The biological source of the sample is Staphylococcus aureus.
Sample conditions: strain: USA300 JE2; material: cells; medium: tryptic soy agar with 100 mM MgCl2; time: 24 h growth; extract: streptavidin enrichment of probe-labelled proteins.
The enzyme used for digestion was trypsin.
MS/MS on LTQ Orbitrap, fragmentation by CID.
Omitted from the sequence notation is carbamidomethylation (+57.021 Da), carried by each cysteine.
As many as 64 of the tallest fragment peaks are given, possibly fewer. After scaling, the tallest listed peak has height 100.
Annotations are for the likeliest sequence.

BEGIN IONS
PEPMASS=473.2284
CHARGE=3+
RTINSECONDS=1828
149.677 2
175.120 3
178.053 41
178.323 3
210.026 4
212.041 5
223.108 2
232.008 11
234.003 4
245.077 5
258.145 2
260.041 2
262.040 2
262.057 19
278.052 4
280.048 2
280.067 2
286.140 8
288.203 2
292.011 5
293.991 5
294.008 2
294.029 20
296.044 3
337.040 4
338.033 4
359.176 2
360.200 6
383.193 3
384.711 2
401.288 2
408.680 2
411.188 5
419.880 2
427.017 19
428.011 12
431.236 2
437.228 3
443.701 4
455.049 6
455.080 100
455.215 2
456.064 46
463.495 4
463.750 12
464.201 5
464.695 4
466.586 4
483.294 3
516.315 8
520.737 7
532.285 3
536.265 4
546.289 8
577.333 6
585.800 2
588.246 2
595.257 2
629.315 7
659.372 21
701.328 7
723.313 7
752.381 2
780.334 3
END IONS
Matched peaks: {"175.120": "y1 +R", "360.200": "y3 +GQ", "431.236": "y4 +A", "532.285": "y5 +T"}
Assignment: NEDWEVITAGQR
Confidence in the match: fairly confident, 90%
Mods: none
Elemental formula: C60H92N18O22
Precursor mass error: +0.0 ppm
Matched intensity: 3%
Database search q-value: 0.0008
Organism: Staphylococcus aureus
Order not shown by the fragments: N1-I7, G10-Q11